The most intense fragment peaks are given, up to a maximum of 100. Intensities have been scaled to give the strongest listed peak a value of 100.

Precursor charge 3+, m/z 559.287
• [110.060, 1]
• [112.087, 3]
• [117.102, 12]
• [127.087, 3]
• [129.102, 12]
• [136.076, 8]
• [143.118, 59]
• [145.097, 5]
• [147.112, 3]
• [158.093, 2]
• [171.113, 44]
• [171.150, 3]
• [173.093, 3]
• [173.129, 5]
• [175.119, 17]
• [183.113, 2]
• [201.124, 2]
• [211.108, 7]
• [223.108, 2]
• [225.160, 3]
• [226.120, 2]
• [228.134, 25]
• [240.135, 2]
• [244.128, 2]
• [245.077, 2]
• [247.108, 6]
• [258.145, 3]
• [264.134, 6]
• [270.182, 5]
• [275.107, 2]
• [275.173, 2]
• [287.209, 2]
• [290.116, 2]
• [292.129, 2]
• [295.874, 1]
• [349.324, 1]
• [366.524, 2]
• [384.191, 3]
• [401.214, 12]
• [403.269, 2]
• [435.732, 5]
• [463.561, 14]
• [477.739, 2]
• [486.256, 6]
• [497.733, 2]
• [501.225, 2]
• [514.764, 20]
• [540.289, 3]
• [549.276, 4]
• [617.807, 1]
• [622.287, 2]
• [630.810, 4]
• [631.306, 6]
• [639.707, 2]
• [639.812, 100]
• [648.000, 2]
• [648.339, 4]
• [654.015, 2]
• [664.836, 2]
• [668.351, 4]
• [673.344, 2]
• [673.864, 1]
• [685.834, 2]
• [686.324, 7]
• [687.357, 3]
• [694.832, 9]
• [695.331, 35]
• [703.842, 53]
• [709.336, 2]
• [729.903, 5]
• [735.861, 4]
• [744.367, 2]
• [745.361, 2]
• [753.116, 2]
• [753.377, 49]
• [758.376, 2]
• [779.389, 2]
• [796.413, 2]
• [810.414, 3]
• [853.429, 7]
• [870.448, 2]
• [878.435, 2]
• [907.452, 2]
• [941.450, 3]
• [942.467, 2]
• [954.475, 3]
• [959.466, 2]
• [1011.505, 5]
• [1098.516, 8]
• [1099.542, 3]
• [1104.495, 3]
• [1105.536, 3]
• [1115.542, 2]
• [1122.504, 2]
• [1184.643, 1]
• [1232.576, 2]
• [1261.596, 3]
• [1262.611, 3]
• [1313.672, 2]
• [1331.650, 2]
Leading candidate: AVVQYSGTGQQRPER [secure]
Modifications: none
Molecular formula: C70H114N24O24
Calculated mass: 1674.8438 Da
Protein's organism: Homo sapiens
Stretches of unproven order: A1-V2, G9-R12, P13-E14
Peak identities: immonium R-NH3 (112.087), immonium Y (136.076), a2 (143.118), y1-NH3 (158.093), b2 (171.113), y1 (175.119), int. VQ (228.134), int. QY-CO (264.134), b3 (270.182), int. QY (292.129), y3-NH3 (384.191), y3 (401.214), y7²⁺ (435.732), y8-NH3²⁺ (477.739), y8²⁺ (486.256), y9²⁺ (514.764), y4-NH3 (540.289), y10-H2O²⁺ (549.276), y11-H2O²⁺ (630.810), b6-NH3 (631.306), y11²⁺ (639.812), b6 (648.339), y5-NH3 (668.351), y12-H2O²⁺ (694.832), y12-NH3²⁺ (695.331), y12²⁺ (703.842), y13-H2O²⁺ (744.367), y13²⁺ (753.377), y6-NH3 (796.413), y7-NH3 (853.429), y7 (870.448), y8-NH3 (954.475), y9-NH3 (1011.505), y10-NH3 (1098.516), y10 (1115.542), y11-NH3 (1261.596)

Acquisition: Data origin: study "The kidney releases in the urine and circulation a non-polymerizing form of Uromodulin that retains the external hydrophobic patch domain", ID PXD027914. Sample species: Homo sapiens. Sample details: material: urine; method: Orbitrap Exploris 480, FAIMS 3 compensation voltages, 180 min gradient. The peptides result from digestion with trypsin. How were the ions fragmented? By HCD.